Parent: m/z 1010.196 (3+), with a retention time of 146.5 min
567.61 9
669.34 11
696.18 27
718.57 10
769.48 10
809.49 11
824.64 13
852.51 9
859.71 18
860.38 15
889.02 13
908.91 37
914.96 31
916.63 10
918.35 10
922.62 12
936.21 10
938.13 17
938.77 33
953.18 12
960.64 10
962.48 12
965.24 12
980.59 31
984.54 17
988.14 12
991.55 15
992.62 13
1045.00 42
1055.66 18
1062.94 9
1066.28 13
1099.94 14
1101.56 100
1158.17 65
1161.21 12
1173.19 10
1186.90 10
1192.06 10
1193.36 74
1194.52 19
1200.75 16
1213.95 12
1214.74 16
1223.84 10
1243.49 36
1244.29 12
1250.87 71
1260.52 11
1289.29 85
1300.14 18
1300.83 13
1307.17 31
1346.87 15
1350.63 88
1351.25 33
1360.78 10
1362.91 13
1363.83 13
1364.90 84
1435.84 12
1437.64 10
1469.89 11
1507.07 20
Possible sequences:
#1 EAGASLNALLEMYQGFFLAPHVVSQSLK[Label:13C(6)15N(2)] (0.99)
Modified residues: a heavy SILAC label on K28 | Theoretical neutral mass: 3027.5619 Da | Intensity explained: 44% | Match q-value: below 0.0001 | Organism: Staphylococcus aureus | Residues whose order the peaks leave open: E1-A4, G15-F17, L18-V22, V23-L27
Fragment matches:
m/z 669.34: y(6)
m/z 1186.90: y(11)
m/z 769.48: y(14)^2
m/z 914.96: y(16)^2
m/z 980.59: y(17)^2
m/z 1045.00: y(18)^2
m/z 1101.56: y(19)^2
m/z 1158.17: y(20)^2
m/z 1193.36: y(21)^2
m/z 1250.87: y(22)^2
m/z 1307.17: y(23)^2
m/z 1350.63: y(24)^2
m/z 1200.75: b(12)
m/z 1363.83: b(13)
m/z 1437.64: b(27)^2
m/z 984.54: y(9)-18
m/z 1055.66: y(10)-18
m/z 809.49: b(9)-18

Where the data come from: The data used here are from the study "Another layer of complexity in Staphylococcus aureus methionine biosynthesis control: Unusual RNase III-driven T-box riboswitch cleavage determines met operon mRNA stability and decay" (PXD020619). The sample is from Staphylococcus aureus subsp. aureus str. Newman. Digested with trypsin. Fragmentation used: CID. The fragment scans are low resolution (about ±0.5 m/z).